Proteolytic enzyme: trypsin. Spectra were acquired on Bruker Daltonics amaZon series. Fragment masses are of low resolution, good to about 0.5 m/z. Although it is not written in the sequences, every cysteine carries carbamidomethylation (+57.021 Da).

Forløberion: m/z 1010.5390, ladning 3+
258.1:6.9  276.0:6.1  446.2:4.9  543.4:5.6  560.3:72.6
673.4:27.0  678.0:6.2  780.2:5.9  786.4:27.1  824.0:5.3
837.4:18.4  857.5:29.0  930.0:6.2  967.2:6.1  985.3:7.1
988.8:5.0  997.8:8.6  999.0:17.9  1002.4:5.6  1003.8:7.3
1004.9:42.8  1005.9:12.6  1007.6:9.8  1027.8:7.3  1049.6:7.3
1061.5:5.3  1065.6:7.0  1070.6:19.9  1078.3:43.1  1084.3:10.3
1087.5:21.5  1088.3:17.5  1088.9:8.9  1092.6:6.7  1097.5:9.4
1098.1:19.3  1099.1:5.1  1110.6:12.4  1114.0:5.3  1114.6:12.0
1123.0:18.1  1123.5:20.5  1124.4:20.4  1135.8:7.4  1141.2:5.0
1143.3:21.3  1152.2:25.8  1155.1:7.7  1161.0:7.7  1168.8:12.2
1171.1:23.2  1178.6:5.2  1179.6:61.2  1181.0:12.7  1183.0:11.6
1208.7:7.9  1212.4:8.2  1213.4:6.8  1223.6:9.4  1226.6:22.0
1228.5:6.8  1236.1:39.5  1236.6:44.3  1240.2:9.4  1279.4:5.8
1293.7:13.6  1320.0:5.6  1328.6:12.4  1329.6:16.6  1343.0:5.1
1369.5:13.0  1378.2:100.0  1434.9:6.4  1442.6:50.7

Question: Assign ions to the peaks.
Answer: 276.0 = y(2)+ | 446.2 = y(4)+ | 560.3 = y(5)+ | 673.4 = y(6)+ | 786.4 = y(7)+ | 857.5 = y(8)+ | 985.3 = y(18)++ | 1098.1 = y(21)++ | 1155.1 = y(22)++ | 1061.5 = b(10)+ | 1208.7 = b(11)+ | 1087.5 = b(20)++ | 1123.0 = b(21)++ | 1179.6 = b(22)++ | 1328.6 = b(25)++ | 1378.2 = b(26)++ | 1442.6 = b(27)++ | 1078.3 = b(20)-H2O++ | 1226.6 = b(23)-H2O++ | 1004.9 = prec-H2O+++

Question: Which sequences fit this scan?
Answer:
1. EKYNGEDPGAFFLNAYAATLALLNAVEK [very strong]

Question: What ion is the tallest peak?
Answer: The signal at m/z 1378.2 is annotated b(26)++: the first 26 residues (EKYNGEDPGAFFLNAYAATLALLNAV), charge 2+.

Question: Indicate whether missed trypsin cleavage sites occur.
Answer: 1; cleavage was missed after K2.

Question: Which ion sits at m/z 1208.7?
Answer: The peak at m/z 1208.7 is b(11)+: the first 11 residues (EKYNGEDPGAF), charge 1+.